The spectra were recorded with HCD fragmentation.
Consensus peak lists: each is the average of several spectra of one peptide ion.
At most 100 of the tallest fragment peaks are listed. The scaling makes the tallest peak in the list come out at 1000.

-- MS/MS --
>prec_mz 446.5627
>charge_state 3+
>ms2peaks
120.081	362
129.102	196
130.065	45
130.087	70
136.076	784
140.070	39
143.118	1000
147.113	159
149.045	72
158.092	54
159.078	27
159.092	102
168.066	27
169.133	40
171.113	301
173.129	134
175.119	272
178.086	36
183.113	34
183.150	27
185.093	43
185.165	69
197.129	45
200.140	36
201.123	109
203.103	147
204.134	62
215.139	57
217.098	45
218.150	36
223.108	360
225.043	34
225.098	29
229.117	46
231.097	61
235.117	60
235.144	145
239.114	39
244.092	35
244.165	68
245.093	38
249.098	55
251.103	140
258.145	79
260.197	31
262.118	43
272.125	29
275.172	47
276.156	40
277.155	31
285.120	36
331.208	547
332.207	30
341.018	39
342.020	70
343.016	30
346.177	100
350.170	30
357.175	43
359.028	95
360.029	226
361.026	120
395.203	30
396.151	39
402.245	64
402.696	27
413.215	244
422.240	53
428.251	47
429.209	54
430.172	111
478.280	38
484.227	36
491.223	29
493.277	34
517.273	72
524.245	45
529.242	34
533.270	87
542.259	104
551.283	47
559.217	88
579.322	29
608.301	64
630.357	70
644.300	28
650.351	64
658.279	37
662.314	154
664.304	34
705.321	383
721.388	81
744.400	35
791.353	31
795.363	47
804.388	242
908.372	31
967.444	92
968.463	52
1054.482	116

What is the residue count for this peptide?
11 residues.

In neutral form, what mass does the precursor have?
Using (m/z − 1.00728) × 3, the mass is 1336.666 Da.

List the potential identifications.
AVLSYVYEHEK, almost certain, 99%

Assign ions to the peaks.
y1 (147.113), y2 (276.156), y3 (413.215), y4 (542.259), y5 (705.321), y6 (804.388), y6^2 (402.696), y7 (967.444), y7^2 (484.227), y8 (1054.482), b2 (171.113), y1-H2O (129.102), y1-NH3 (130.087), y2-H2O (258.145), y3-H2O (395.203), y4-H2O (524.245), a2 (143.118), internal-SYV (350.170), internal-EHE (396.151), internal-YEH (430.172), internal-VYEH (529.242), internal-YEHE (559.217), imm. Y (136.076), y7+i (968.463)

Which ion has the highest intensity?
The ion a2 gives the peak at m/z 143.118; it corresponds to the first 2 residues (AV), charge 1+, minus CO.

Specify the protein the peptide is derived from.
Nickel-responsive regulator (nikR, P0A6Z6), residues 54 to 64.